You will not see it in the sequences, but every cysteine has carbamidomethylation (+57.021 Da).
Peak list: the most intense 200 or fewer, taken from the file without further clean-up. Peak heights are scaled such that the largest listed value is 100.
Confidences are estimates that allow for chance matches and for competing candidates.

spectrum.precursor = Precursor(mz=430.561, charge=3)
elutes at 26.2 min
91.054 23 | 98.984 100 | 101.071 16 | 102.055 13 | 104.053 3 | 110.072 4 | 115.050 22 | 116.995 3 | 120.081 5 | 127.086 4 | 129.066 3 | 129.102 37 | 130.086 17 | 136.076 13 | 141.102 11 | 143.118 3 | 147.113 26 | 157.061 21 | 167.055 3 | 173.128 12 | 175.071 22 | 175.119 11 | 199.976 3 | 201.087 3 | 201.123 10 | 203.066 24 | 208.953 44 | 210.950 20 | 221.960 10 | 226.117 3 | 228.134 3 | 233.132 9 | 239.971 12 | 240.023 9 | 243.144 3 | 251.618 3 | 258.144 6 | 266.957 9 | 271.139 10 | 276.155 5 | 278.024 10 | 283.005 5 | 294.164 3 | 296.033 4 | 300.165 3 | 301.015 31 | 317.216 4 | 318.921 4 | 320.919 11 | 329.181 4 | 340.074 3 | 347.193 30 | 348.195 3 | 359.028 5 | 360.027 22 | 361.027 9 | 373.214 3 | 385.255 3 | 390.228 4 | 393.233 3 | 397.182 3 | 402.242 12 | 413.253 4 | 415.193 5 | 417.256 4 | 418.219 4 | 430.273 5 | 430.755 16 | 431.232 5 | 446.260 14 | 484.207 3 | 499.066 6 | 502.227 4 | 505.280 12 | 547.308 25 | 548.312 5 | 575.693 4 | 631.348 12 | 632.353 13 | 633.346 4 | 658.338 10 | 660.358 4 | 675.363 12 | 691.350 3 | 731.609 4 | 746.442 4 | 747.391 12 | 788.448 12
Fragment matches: 147.113: y1, 276.155: y2, 347.193: y3, 446.260: y4, 547.308: y5, 675.363: y6, 788.448: y7, 203.066: b2, 502.227: b4, 251.618: b4(2+), 129.102: y1-18, 130.086: y1-17, 258.144: y2-18, 329.181: y3-18, 658.338: y6-17, 175.071: a2, 413.253: int(GK(+114.04)L), 415.193: int(DGK(+114.04)), 101.071: imm(Q), 102.055: imm(E), 348.195: y3 isotope, 548.312: y5 isotope
Candidates:
* SDGK(+114.04)LQTVAEK - 99%
PTMs: a diglycine remnant of ubiquitin on K4
Formula: C53H92N16O21
Theoretical neutral mass: 1288.6623 Da
Cleavages seen: 8 of 10
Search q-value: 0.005
Taxon: Mus musculus
Measured neutral mass: 1288.661 Da
Termini: one end was not made by the enzyme

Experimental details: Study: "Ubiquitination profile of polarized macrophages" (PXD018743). Sample species: Mus musculus. Sample conditions: material: macrophages; treatment: interleukin-4; extract: K-ε-GG ubiquitin remnant peptide enrichment. Peptides were produced with trypsin as the protease. These are HCD spectra acquired on Q Exactive.